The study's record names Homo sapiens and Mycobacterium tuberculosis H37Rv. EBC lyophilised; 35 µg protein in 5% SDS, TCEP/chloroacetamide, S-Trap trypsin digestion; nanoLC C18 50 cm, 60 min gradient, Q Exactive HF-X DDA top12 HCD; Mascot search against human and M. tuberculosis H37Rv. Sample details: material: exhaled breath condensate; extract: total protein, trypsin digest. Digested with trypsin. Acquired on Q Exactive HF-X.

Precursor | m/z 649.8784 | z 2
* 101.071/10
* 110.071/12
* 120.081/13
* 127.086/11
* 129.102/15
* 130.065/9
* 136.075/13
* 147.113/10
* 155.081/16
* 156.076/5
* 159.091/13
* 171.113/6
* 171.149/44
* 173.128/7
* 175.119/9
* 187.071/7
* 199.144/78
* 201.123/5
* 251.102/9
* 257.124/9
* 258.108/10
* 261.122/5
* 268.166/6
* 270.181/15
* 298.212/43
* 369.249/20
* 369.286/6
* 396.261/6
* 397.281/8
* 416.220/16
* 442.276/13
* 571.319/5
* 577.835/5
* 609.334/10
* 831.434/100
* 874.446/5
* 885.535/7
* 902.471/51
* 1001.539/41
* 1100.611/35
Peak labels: 175.119 is y1 +R, 442.276 is y4 +GPL, 571.319 is y5 +E, 831.434 is y7 +PY, 416.220 is y7^2, 902.471 is y8 +A, 1001.539 is y9 +V, 1100.611 is y10 +V, 199.144 is b2 +VV, 298.212 is b3 +V, 397.281 is b4 +V, 171.149 is a2, 369.286 is a4, 127.086 is int. GP-CO, 155.081 is int. GP, 171.113 is int. VA, 187.071 is int. EG, 261.122 is int. PY, 268.166 is int. VAP, 270.181 is int. VVA, 369.249 is int. VVVA, 136.075 is immonium Y
Call: VVVVAPYEGPLR [0.99]
Mods: none; Mass error: +2.2 ppm; Matched intensity: 77%; Source protein: Conserved protein (Rv3256c, O05899); Precursor neutral mass: 1297.742 Da; Order taken from the database: P6-Y7, G9-L11